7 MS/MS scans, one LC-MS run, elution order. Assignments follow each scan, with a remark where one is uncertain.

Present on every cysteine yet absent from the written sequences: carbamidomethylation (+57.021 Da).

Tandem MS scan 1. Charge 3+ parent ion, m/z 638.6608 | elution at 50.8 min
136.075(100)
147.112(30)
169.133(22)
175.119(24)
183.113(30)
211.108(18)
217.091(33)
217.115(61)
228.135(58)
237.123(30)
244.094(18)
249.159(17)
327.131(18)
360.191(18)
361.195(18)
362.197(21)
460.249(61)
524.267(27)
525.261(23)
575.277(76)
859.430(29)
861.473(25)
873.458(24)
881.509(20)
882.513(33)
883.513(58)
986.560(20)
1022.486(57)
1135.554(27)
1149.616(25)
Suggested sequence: LNEATIHLYANVN[Deamidated]GQQK
How sure: high
Mods: deamidation on N13
Intensity explained: 46%
Bond coverage: 7 of 16
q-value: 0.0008
Source protein: ATP-dependent Clp protease ATP-binding subunit (IGS65_005135, A0AAX1JZI0)
Protein positions: 8-24
Species: Streptococcus mutans
Observed mass: 1912.961 Da
Interpreted peaks:
| m/z | ion |
|---|---|
| 147.112 | y1 +K |
| 460.249 | y4 +GQQ |
| 575.277 | y5 +N[Deamidated] |
| 859.430 | y8 +ANV |
| 1022.486 | y9 +Y |
| 1135.554 | y10 +L |
| 228.135 | b2 +LN |
| 211.108 | b2-NH3 |
| 244.094 | int(NE) |
| 136.075 | Imm-Y |

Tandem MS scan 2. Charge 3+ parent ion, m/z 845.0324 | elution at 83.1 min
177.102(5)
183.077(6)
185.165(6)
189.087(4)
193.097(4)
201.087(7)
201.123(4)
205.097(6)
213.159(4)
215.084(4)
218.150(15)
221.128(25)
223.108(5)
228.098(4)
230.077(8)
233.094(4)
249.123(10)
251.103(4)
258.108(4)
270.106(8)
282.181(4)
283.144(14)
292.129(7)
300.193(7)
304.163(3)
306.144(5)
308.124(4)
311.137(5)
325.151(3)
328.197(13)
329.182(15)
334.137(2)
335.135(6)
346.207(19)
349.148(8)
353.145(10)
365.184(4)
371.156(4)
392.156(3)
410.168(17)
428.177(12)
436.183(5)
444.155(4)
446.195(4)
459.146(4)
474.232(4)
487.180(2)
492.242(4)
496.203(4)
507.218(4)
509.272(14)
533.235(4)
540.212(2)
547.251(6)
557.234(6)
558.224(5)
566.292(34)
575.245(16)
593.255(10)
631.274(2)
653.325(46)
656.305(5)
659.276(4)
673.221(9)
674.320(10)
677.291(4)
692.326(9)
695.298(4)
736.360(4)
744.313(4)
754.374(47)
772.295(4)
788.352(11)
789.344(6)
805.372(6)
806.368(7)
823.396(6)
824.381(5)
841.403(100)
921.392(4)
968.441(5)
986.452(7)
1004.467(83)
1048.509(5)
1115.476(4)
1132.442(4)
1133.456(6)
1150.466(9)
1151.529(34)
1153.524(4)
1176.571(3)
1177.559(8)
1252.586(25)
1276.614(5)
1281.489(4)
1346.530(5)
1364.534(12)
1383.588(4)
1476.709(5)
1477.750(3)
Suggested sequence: EASTGFVNDGN[Deamidated]GMTFYSTSGYQAK
How sure: high
Mods: deamidation on N11
Intensity explained: 76%
Bond coverage: 16 of 23
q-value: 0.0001
Source protein: Glucosyltransferase-S (gtfD, P49331)
Protein positions: 1093-1116
Species: Streptococcus mutans
Observed mass: 2532.075 Da
Interpreted peaks:
| m/z | ion |
|---|---|
| 218.150 | y2 +AK |
| 346.207 | y3 +Q |
| 509.272 | y4 +Y |
| 566.292 | y5 +G |
| 653.325 | y6 +S |
| 754.374 | y7 +T |
| 841.403 | y8 +S |
| 1004.467 | y9 +Y |
| 1151.529 | y10 +F |
| 1252.586 | y11 +T |
| 201.087 | b2 +EA |
| 593.255 | b6 |
| 692.326 | b7 +V |
| 806.368 | b8 +N |
| 921.392 | b9 +D |
| 1150.466 | b12 +GN[Deamidated]G |
| 1281.489 | b13 +M |
| 201.123 | y2-NH3 |
| 328.197 | y3-H2O |
| 329.182 | y3-NH3 |
| 492.242 | y4-NH3 |
| 736.360 | y7-H2O |
| 823.396 | y8-H2O |
| 824.381 | y8-NH3 |
| 986.452 | y9-H2O |
| 183.077 | b2-H2O |
| 270.106 | b3-H2O |
| 371.156 | b4-H2O |
| 428.177 | b5-H2O |
| 575.245 | b6-H2O |
| 674.320 | b7-H2O |
| 788.352 | b8-H2O |
| 789.344 | b8-NH3 |
| 1132.442 | b12-H2O |
| 1364.534 | b14-H2O |
| 177.102 | int(GF-CO) |
| 189.087 | int(ST) |
| 205.097 | int(GF) |
| 215.084 | int(MT-H2O) |
| 221.128 | int(TF-CO) |
| 223.108 | int(YS-CO) |
| 230.077 | int(ND) |
| 233.094 | int(MT) |
| 249.123 | int(TF) |
| 251.103 | int(YS) |
| 283.144 | int(FY-CO) |
| 292.129 | int(YQ) |
| 304.163 | int(GFV) |
| 306.144 | int(TGF) |
| 308.124 | int(SGY) |
| 311.137 | int(FY) |
| 349.148 | int(GYQ) |
| 436.183 | int(SGYQ) |

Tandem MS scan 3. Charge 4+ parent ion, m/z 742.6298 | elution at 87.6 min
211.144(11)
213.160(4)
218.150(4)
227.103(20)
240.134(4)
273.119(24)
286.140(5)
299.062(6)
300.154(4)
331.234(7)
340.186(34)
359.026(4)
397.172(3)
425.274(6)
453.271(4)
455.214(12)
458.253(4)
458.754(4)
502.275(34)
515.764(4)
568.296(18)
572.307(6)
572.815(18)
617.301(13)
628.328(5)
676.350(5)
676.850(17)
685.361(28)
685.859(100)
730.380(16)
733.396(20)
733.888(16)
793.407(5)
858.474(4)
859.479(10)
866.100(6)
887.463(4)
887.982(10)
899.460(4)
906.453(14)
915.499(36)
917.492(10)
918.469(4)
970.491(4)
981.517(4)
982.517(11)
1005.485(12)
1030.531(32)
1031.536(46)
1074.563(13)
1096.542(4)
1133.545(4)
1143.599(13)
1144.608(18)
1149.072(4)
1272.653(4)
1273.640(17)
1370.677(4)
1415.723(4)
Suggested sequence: SGQVDAIDLEKPVAEGYVSQNSDLVLAK plus a sodium ion in place of a proton (+21.982 Da), site not determined
How sure: low
Observed mass: 2966.490 Da
Interpreted peaks:
| m/z | ion |
|---|---|
| 218.150 | y2 +AK |
| 331.234 | y3 +L |
| 859.479 | y8 |
| 1074.563 | y10 +SQ |
| 906.453 | y17^2+ |
| 970.491 | y18^2+ +K |
| 1149.072 | y21^2+ +DLE |
| 866.100 | y24^3+ +DAI |
| 273.119 | b3 +SGQ |
| 899.460 | b9 |
| 676.850 | b13^2+ |

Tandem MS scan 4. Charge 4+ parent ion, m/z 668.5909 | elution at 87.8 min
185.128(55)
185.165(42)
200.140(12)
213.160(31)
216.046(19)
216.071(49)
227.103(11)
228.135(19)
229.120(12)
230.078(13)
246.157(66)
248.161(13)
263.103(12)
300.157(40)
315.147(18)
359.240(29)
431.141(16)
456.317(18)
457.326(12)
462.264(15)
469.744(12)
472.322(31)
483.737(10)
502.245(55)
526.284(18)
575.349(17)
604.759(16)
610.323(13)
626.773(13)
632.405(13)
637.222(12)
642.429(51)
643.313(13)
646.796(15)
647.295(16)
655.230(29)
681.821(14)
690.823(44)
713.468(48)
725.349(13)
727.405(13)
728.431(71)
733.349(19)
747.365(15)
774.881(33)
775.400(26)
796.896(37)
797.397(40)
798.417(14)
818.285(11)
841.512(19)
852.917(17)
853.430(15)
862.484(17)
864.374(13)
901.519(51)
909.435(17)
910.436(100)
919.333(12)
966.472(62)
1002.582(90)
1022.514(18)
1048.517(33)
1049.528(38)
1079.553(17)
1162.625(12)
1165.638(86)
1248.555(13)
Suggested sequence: FKNKDFDAIVIPGYYTETGLITK, carrying a potassium ion in place of a proton (+37.956 Da) at an undetermined site
How sure: low
Observed mass: 2670.334 Da
Interpreted peaks:
| m/z | ion |
|---|---|
| 248.161 | y2 +TK |
| 632.405 | y6 |
| 690.823 | y12^2+ |
| 747.365 | y13^2+ +I |
| 796.896 | y14^2+ +V |
| 853.430 | y15^2+ +I |
| 966.472 | b8 |
| 483.737 | b8^2+ |
| 1079.553 | b9 +I |
| 733.349 | b19^3+ |
| 456.317 | y4-H2O |
| 681.821 | y12-H2O^2+ |
| 797.397 | y14^2+ iso1 |

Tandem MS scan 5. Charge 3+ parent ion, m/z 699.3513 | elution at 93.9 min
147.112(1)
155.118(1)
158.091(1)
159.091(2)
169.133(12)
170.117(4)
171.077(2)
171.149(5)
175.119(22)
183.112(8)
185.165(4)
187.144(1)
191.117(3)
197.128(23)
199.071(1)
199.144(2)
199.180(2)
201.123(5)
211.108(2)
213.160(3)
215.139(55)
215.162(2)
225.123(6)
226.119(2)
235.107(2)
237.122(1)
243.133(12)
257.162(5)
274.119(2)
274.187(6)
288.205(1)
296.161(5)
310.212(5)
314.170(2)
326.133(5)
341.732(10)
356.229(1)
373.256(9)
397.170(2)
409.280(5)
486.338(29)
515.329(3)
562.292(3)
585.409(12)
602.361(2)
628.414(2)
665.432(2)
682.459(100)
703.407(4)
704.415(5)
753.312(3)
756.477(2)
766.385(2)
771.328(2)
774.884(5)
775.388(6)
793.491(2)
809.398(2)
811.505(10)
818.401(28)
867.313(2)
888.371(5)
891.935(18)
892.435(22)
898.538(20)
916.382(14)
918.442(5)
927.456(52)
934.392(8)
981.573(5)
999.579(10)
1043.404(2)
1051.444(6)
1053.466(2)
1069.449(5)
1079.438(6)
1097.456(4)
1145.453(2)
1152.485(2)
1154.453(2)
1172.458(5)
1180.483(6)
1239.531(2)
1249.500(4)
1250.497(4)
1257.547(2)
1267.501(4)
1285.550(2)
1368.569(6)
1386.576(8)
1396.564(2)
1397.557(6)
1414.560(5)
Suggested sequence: unknown
Observed mass: 2095.032 Da

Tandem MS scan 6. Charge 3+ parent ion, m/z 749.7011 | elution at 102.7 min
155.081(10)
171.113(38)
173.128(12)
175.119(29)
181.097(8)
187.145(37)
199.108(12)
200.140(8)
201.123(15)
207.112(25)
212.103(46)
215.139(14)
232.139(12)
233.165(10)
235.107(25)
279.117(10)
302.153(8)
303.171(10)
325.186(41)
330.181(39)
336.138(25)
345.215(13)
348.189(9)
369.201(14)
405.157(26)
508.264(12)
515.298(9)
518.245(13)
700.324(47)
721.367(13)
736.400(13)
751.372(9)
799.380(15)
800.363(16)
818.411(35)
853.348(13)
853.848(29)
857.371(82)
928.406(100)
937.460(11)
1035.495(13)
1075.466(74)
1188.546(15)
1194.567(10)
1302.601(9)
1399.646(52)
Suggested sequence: ISFMGLPTPNLFAGGENMHGR isolated at M+1
How sure: very high
Mods: none
Intensity explained: 73%
Bond coverage: 13 of 20
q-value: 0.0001
Source protein: Peptidase T (pepT, Q8CWX9)
Protein positions: 362-382
Species: Streptococcus mutans
Observed mass: 2246.081 Da (M+1 peak)
Interpreted peaks:
| m/z | ion |
|---|---|
| 175.119 | y1 +R |
| 232.139 | y2 +G |
| 369.201 | y3 +H |
| 800.363 | y7 |
| 857.371 | y8 +G |
| 928.406 | y9 +A |
| 1075.466 | y10 +F |
| 1188.546 | y11 +L |
| 1302.601 | y12 +N |
| 1399.646 | y13 +P |
| 700.324 | y13^2+ |
| 799.380 | y15^2+ +PT |
| 201.123 | b2 +IS |
| 348.189 | b3 +F |
| 330.181 | b3-H2O |
| 518.245 | b5-H2O |
| 173.128 | a2 |
| 171.113 | int(GL) |
| 181.097 | int(PT-H2O) |
| 199.108 | int(PT) |
| 207.112 | int(SF-CO) |
| 212.103 | int(PN) |
| 235.107 | int(SF) |
| 279.117 | int(FM) |
| 302.153 | int(MGL) |
| 325.186 | int(PNL) |
| 336.138 | int(FMG) |

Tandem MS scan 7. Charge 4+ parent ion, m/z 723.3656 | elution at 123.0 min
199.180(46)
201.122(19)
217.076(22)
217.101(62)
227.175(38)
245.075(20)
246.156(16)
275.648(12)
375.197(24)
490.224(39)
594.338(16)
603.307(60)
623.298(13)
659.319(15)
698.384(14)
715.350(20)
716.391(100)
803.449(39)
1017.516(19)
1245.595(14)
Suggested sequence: ENM[Oxidation]VQRPLNFALVDEVDSVLIDEAR isolated at M+2
How sure: low
Other contenders: EN[Deamidated]M[Oxidation]VQRPLNFALVDEVDSVLIDEAR isolated at M+1, very low; ENM[Oxidation]VQRPLN[Deamidated]FALVDEVDSVLIDEAR isolated at M+1, very low
A deamidated peptide is hard to tell from a heavier isotope of the unmodified one.
Source protein: Protein translocase subunit SecA (secA, Q8DSF0)
Protein positions: 194-218
Species: Streptococcus mutans
Observed mass: 2889.433 Da (M+2 peak)
Interpreted peaks for the leading candidate:
| m/z | ion |
|---|---|
| 246.156 | y2 +AR |
| 375.197 | y3 +E |
| 490.224 | y4 +D |
| 603.307 | y5 +I |
| 716.391 | y6 +L |
| 1017.516 | y9 +DSV |
| 1245.595 | b10 |
| 623.298 | b10^2+ |
| 698.384 | y6-H2O |
| 199.180 | int(LI-CO) |
| 227.175 | int(LI) |
| 245.075 | int(DE) |

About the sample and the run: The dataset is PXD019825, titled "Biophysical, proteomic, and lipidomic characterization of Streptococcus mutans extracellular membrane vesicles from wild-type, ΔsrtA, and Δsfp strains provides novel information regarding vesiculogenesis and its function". The biological source of the sample is Streptococcus mutans serotype C. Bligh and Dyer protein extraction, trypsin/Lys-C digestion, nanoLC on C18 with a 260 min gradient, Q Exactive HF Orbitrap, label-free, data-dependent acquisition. Sample details: material: cytoplasmic membrane; medium: Terleckyj defined medium; genotype: srtA deletion. The peptides result from digestion with trypsin. Recorded on Q Exactive HF.